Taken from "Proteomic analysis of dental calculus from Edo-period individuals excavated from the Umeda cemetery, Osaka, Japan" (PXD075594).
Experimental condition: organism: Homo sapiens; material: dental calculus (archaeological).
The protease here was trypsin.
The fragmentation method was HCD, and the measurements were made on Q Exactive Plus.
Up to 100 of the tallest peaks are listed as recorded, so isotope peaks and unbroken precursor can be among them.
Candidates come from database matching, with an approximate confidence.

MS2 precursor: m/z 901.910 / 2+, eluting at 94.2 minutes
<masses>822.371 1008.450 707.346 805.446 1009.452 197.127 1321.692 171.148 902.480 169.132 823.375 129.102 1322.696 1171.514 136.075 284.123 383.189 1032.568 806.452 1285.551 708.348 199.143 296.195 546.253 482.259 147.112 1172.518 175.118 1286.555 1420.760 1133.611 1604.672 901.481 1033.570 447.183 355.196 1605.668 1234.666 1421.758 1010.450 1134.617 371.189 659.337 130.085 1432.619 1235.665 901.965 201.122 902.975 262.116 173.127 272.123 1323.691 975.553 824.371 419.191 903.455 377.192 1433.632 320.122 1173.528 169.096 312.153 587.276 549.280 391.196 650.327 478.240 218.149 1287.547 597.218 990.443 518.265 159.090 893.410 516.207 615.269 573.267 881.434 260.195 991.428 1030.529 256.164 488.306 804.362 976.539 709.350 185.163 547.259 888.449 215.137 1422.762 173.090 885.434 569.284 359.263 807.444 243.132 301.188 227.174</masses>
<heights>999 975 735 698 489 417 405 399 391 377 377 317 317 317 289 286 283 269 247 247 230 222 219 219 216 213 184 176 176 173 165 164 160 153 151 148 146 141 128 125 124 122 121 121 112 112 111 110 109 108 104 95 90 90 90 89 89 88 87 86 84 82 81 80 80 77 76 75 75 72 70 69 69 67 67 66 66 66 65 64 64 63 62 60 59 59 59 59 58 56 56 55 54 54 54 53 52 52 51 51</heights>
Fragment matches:
y1 +R	175.118
y3 +AM	377.192
y4 +T	478.240
y5 +A	549.280
y6 +T	650.327
y7 +G	707.346
y8 +D	822.371
y9 +W	1008.450
y10 +Y	1171.514
y11 +N	1285.551
y12 +F	1432.619
y14 +GD	1604.672
b2 +VV	199.143
b3 +G	256.164
b4 +D	371.189
b5 +F	518.265
y8-H2O	804.362
y9-H2O	990.443
y9-NH3	991.428
b6-NH3	615.269
a2	171.148
int TA	173.090
int FN	262.116
int VGD	272.123
int GDF	320.122
int VGDF	419.191
Y immonium	136.075
W immonium	159.090
y7 13C	708.348
y7 13C2	709.350
y8 13C	823.375
y8 13C2	824.371
y9 13C	1009.452
y9 13C2	1010.450
y10 13C	1172.518
y10 13C2	1173.528
y11 13C	1286.555
y11 13C2	1287.547
y12 13C	1433.632
y14 13C	1605.668
Putative peptide: VVGDFNYWDGTATAMR (prob. 99%)
Monoisotopic mass: 1801.8094 Da; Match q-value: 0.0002; Neutral mass: 1801.805 Da